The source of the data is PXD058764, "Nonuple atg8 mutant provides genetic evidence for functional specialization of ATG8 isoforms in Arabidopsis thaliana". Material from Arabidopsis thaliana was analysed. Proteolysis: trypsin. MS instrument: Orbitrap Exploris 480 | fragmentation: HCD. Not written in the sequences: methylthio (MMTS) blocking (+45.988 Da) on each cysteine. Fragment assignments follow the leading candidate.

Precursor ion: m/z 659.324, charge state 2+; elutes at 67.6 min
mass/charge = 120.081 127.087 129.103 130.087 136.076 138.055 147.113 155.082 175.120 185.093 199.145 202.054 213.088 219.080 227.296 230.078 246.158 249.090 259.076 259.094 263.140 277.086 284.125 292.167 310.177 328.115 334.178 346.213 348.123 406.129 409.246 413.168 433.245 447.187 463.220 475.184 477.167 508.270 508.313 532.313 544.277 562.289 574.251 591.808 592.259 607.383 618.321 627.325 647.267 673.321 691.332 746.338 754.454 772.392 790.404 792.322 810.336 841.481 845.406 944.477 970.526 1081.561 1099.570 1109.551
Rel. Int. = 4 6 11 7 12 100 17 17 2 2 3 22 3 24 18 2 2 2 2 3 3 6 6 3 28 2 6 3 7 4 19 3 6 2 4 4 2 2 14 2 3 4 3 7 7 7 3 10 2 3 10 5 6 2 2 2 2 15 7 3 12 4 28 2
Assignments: 120.081 F immonium, 129.103 y1-H2O, 130.087 y1-NH3, 136.076 Y immonium, 147.113 y1, 155.082 b2-CH4SO, 219.080 b2, 284.125 b3-CH4SO, 292.167 y2-H2O, 310.177 y2, 334.178 int. SFV, 346.213 int. FVV, 348.123 b3, 406.129 int. M(ox)EE, 409.246 y3, 413.168 b4-CH4SO, 433.245 int. SFVV, 463.220 int. ESFV, 477.167 b4, 508.313 y4, 607.383 y5, 627.325 precursor-CH4SO(2+), 647.267 b6-CH4SO, 746.338 b7-CH4SO, 754.454 y6, 792.322 b7-H2O, 810.336 b7, 841.481 y7, 845.406 b8-CH4SO, 944.477 b9-CH4SO, 970.526 y8, 1081.561 y9-H2O, 1099.570 y9
Match: AM(ox)EESFVVVYK (prob. 99%)
Mods: oxidation on M2
Calculated monoisotopic mass: 1316.6322 Da
Share of listed intensity explained: 56%
Backbone bonds with an ion: 9 of 10
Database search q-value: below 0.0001
Precursor neutral mass: 1316.633 Da